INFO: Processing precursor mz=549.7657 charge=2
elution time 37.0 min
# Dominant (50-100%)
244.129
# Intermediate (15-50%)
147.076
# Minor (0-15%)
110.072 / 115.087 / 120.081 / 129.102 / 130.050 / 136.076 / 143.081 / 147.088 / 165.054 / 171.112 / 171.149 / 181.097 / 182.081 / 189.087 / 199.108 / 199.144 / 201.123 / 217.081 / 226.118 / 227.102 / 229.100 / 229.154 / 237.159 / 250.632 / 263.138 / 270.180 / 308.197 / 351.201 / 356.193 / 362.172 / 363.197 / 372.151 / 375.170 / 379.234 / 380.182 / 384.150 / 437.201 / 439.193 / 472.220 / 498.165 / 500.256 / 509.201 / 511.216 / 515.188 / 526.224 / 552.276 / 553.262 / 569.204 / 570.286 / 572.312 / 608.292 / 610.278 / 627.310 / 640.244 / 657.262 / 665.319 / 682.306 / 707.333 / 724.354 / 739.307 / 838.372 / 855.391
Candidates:
1) VVAANDGPMPQ [99%]
Share of listed intensity explained: 72%
Cleavages seen: 7 of 10
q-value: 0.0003
Observed mass: 1097.517 Da
Specificity: one end was not made by the enzyme
Residues whose order the peaks leave open: A4-D6
Peak annotations: int AA-CO 115.087 | y1-NH3+ 130.050 | int AA 143.081 | y1+ 147.076 | int VA 171.112 | a2+ 171.149 | b2+ 199.144 | y2-H2O+ 226.118 | y2-NH3+ 227.102 | int PM 229.100 | y2+ 244.129 | b3+ 270.180 | int VAAN 356.193 | int AAND 372.151 | y3+ 375.170 | int NDGP 384.150 | y4+ 472.220 | b6-H2O+ 552.276 | b6-NH3+ 553.262 | b6+ 570.286 | b7-NH3+ 610.278 | b7+ 627.310 | b8-NH3+ 707.333 | b8+ 724.354 | b9-NH3+ 838.372 | b9+ 855.391

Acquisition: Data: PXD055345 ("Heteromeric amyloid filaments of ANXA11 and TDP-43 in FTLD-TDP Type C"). Sample species: Homo sapiens. The sample: material: prefrontal cortex, sarkosyl-insoluble filament extract; clinical group: FTLD-TDP type C; extract: sarkosyl-insoluble, chymotrypsin digest; fraction: 1. Protease: chymotrypsin. Fragment spectra were generated by HCD and measured on Q Exactive Plus.